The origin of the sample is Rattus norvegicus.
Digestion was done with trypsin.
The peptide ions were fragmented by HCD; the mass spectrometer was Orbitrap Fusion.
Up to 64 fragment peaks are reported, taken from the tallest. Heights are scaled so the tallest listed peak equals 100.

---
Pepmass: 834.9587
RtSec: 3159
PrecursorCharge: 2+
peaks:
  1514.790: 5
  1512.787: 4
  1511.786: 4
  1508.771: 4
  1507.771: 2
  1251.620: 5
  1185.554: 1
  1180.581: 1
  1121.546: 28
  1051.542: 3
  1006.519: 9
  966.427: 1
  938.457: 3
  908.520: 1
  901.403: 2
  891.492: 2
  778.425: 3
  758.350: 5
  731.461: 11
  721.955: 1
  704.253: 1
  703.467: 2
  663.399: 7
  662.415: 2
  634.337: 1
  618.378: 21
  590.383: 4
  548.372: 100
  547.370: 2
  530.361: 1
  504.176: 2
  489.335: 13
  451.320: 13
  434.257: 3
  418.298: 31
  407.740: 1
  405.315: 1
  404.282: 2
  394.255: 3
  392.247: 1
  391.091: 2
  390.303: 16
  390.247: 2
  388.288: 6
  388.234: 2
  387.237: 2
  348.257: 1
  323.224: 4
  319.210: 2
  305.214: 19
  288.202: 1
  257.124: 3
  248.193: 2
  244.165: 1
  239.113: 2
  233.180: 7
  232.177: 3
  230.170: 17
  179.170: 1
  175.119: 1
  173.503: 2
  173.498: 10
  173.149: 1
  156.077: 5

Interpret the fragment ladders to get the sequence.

The neutral mass is 1667.903 Da for the 2+ precursor at m/z 834.9587.

Take water plus a proton (19.018) as the start and read the y series from the C-terminus:
y1 451.320: +432.302 = K(+304.21)
y2 548.372: +97.052 = P
y3 663.399: +115.027 = D
y4 778.425: +115.026 = D
y5 938.457: +160.032 = C(+57.02)
y6 1051.542: +113.085 = L/I
y7 1180.581: +129.039 = E
y8 1251.620: +71.039 = A
Last y ion to MH+: 417.29 = L/I with the terminal +304.21

b series, read from the N-terminus, starting from a proton (1.007):
b1 418.298: +417.291 = L/I with the terminal +304.21
b2 489.335: +71.037 = A
b3 618.378: +129.043 = E
b4 731.461: +113.083 = L/I
b5 891.492: +160.031 = C(+57.02)
b6 1006.519: +115.027 = D
b7 1121.546: +115.027 = D
Last b -> MH+ - H2O (whole peptide): 529.35 = a gap (could be K(+304.21) + P, in either order)

The matched sequence, [TMTpro]-IAELC[Carbamidomethyl]DDPK[TMTpro], has a theoretical mass of 1667.905 Da. The mass differences alone cannot distinguish L from I.

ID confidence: near certain, 99%
Fragment assignments:
mz,ion
305.214,whole tag
390.303,a1
391.091,int. C[Carbamidomethyl]DD
418.298,b1
451.320,y1
489.335,b2
504.176,int. LC[Carbamidomethyl]DD
530.361,y2-H2O
548.372,y2
590.383,a3
618.378,b3
663.399,y3
703.467,a4
731.461,b4
778.425,y4
891.492,b5
938.457,y5
1006.519,b6
1051.542,y6
1121.546,b7
1180.581,y7
1251.620,y8